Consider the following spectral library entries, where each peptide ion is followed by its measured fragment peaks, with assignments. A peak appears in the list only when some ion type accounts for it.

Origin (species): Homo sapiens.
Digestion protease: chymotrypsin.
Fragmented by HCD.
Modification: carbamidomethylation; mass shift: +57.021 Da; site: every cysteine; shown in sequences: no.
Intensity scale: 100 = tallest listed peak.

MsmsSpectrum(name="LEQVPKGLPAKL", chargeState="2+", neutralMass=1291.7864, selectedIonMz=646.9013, peaks=[(823.542,100,"y8"),(371.194,70,"b3"),(564.352,34,"internal PKGLPA"),(428.288,30,"y4"),(865.516,29,"b8"),(243.135,25,"b2"),(215.140,22,"a2"),(260.197,22,"y2"),(590.360,20,"y11^2"),(1033.609,20,"b10"),(297.193,20,"internal PAK"),(922.610,18,"y9"),(186.124,16,"internal KG"),(470.262,16,"b4"),(200.140,14,"internal AK"),(169.098,14,"internal PA"),(141.103,12,"internal PA-28"),(1050.668,11,"y10"),(442.267,10,"a4"),(525.839,10,"y10^2"),(396.262,9,"internal PKGL"),(228.135,9,"internal QV"),(598.394,7,"y6"),(581.355,6,"b11^2"),(226.156,6,"internal PK"),(638.392,6,"precursor-17^2"),(258.109,6,"internal EQ"),(517.328,5,"y10-17^2"),(343.199,5,"a3"),(637.897,4,"precursor-18^2"),(752.431,4,"b7"),(726.489,4,"y7"),(837.521,3,"a8"),(243.171,3,"y2-17"),(331.235,3,"y3"),(493.315,3,"internal PKGLP"),(412.275,3,"y8^2"),(132.102,3,"y1"),(242.187,3,"y2-18"),(357.178,2,"internal EQV"),(1005.611,2,"a10"),(1179.711,2,"y11")])
Probability: 0.99

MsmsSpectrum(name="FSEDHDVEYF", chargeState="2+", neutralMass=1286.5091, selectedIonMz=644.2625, peaks=[(959.376,100,"b8"),(136.076,92,"immonium Y"),(120.081,62,"immonium F"),(166.087,61,"y1"),(329.151,33,"y2"),(830.334,32,"b7"),(731.265,31,"b6"),(1122.440,22,"b9"),(941.365,11,"b8-18"),(931.381,10,"a8"),(802.338,9,"a7"),(616.238,9,"b5"),(1094.445,8,"a9"),(588.244,6,"a5"),(207.113,6,"a2"),(713.254,6,"b6-18"),(235.108,5,"b2"),(481.206,4,"internal HDVE"),(253.094,4,"internal DH"),(1104.428,4,"b9-18"),(265.119,4,"internal EY-28"),(225.099,4,"internal DH-28"),(480.192,3,"b8^2"),(368.121,3,"internal DHD"),(1140.449,3,"y9"),(497.164,3,"internal EDHD"),(293.114,3,"internal EY"),(352.162,3,"internal HDV"),(366.136,2,"b6^2")])
Probability: 0.98